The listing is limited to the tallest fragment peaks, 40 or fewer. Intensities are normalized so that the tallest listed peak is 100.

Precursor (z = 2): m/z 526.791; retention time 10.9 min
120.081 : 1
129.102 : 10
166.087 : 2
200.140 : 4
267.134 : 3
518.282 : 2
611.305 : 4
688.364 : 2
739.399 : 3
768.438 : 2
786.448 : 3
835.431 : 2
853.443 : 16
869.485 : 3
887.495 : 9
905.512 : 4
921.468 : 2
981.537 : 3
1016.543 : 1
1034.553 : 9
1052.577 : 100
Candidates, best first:
* AKNKSKETF (confidence 99%)
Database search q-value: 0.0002
Species: Homo sapiens
Measured neutral mass: 1051.567 Da
Peaks accounted for:
120.081 : 1 [immonium F]
129.102 : 10 [unknown]
166.087 : 2 [y1]
200.140 : 4 [b2]
267.134 : 3 [y2]
518.282 : 2 [precursor-NH3^2]
611.305 : 4 [y5]
688.364 : 2 [unknown]
739.399 : 3 [y6]
768.438 : 2 [b7-H2O]
786.448 : 3 [b7]
835.431 : 2 [y7-H2O]
853.443 : 16 [y7]
869.485 : 3 [b8-H2O]
887.495 : 9 [b8]
905.512 : 4 [unknown]
921.468 : 2 [unknown]
981.537 : 3 [y8]
1016.543 : 1 [unknown]
1034.553 : 9 [unknown]
1052.577 : 100 [precursor]

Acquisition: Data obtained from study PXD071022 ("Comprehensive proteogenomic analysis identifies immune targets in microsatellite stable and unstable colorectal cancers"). Organism(s): Homo sapiens. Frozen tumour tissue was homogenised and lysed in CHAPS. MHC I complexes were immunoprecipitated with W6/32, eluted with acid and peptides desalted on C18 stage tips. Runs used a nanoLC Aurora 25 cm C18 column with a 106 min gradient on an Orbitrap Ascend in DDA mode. Conditions of this sample: material: primary tumor tissue (colon); clinical group: colorectal adenocarcinoma; extract: HLA class I peptides (W6/32 immunoprecipitation). Protease treatment was omitted before the peptides were measured. MS/MS acquired on Orbitrap Ascend.